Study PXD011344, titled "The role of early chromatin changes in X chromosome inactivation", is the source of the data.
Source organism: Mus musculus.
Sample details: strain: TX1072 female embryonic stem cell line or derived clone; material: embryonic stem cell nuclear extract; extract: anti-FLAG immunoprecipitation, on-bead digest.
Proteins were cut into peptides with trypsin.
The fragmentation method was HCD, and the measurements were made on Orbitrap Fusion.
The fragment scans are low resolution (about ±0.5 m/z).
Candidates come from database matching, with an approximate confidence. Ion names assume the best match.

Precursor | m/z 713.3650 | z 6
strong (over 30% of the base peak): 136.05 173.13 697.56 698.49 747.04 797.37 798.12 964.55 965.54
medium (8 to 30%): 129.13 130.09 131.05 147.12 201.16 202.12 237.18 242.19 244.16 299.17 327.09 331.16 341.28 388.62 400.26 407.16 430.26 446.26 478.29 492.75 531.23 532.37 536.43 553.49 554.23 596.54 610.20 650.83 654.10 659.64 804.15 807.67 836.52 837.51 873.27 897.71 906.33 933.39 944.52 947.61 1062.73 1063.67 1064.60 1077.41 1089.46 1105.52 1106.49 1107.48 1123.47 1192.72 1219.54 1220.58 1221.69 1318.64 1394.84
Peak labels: 147.12 -> y1, 407.16 -> y3, 536.43 -> y4, 836.52 -> y7, 964.55 -> y8, 1063.67 -> y9, 532.37 -> y9 2+, 1192.72 -> y10, 654.10 -> y11 2+, 697.56 -> y12 2+, 797.37 -> y14 2+, 897.71 -> y16 2+, 906.33 -> y24 3+, 242.19 -> b2, 341.28 -> b3, 478.29 -> b4, 933.39 -> b7, 1105.52 -> b9, 553.49 -> b9 2+, 1219.54 -> b10, 610.20 -> b10 2+, 1318.64 -> b11, 129.13 -> y1-H2O, 747.04 -> y13 2+ or b19 3+, 873.27 -> y23 3+ or b15 2+, 136.05 -> Imm-Y, 837.51 -> y7 13C, 965.54 -> y8 13C, 1064.60 -> y9 13C, 1220.58 -> b10 13C
Best match: IQVHYYEDGNVQLVSHKDIQDSLTVSNEVQTAKEFIK
Assignment confidence: 0.99
Elemental formula: C189H296N50O63 | Calculated monoisotopic mass: 4274.1495 Da | Precursor mass error: -0.7 ppm | Intensity explained: 56% | Bonds covered: 19 of 36 | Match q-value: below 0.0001 | Taxon: Mus musculus | Measured neutral mass: 4274.146 Da | Order taken from the database: I1-Q2, Y5-E7, D8-G9, Q12-L13, V14-D21, S22-L23, T24-V25, T31-K33, F35-I36